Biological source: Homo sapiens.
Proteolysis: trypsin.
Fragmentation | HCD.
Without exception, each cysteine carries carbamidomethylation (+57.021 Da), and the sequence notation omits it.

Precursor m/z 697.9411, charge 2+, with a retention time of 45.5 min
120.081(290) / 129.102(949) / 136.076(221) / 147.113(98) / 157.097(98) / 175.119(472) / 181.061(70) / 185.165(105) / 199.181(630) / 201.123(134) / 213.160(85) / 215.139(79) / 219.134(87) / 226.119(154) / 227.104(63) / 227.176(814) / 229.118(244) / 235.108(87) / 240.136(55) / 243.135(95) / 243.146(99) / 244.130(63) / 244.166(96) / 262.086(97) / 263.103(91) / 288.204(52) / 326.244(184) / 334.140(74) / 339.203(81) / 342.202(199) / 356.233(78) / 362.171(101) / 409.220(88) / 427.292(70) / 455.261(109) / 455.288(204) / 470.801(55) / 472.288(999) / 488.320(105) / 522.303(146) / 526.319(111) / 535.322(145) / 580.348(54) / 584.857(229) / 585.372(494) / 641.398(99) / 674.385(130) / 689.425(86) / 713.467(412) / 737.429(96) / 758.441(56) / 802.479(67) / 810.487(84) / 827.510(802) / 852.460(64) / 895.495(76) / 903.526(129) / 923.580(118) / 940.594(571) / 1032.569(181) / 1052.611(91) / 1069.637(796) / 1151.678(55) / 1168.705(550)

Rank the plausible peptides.
LLVELNKIPTVR (confident, 99%)

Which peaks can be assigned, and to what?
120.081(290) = ? / 129.102(949) = ? / 136.076(221) = ? / 147.113(98) = ? / 157.097(98) = ? / 175.119(472) = y1 / 181.061(70) = ? / 185.165(105) = int LV-CO / 199.181(630) = a2 / 201.123(134) = int TV / 213.160(85) = int LV / 215.139(79) = int EL-CO / 219.134(87) = ? / 226.119(154) = ? / 227.104(63) = ? / 227.176(814) = b2 / 229.118(244) = int VE / 235.108(87) = ? / 240.136(55) = ? / 243.135(95) = int EL / 243.146(99) = int NK / 244.130(63) = ? / 244.166(96) = ? / 262.086(97) = ? / 263.103(91) = ? / 288.204(52) = ? / 326.244(184) = b3 / 334.140(74) = ? / 339.203(81) = ? / 342.202(199) = int LVE / 356.233(78) = int LNK / 362.171(101) = ? / 409.220(88) = ? / 427.292(70) = a4 / 455.261(109) = y4-NH3 / 455.288(204) = b4 / 470.801(55) = y8^2 / 472.288(999) = y4 / 488.320(105) = ? / 522.303(146) = ? / 526.319(111) = y9-H2O^2 / 535.322(145) = y9^2 / 580.348(54) = ? / 584.857(229) = y10^2 / 585.372(494) = y5 / 641.398(99) = y11^2 / 674.385(130) = ? / 689.425(86) = precursor-NH3^2 / 713.467(412) = y6 / 737.429(96) = ? / 758.441(56) = ? / 802.479(67) = ? / 810.487(84) = y7-NH3 / 827.510(802) = y7 / 852.460(64) = ? / 895.495(76) = ? / 903.526(129) = ? / 923.580(118) = ? / 940.594(571) = y8 / 1032.569(181) = ? / 1052.611(91) = y9-NH3 / 1069.637(796) = y9 / 1151.678(55) = y10-NH3 / 1168.705(550) = y10

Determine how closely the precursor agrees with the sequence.
The calculated m/z equals 697.9401; accordingly, the error equals +1.4 ppm.

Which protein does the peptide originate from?
Phosphatidylinositol 3,4,5-trisphosphate-dependent Rac exchanger 1 protein (PREX1, Q8TCU6), residues 158 to 169.

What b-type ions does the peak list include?
b2, b3 and b4.

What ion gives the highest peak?
That peak, m/z 472.288, is y4: the last 4 residues (PTVR), charge 1+.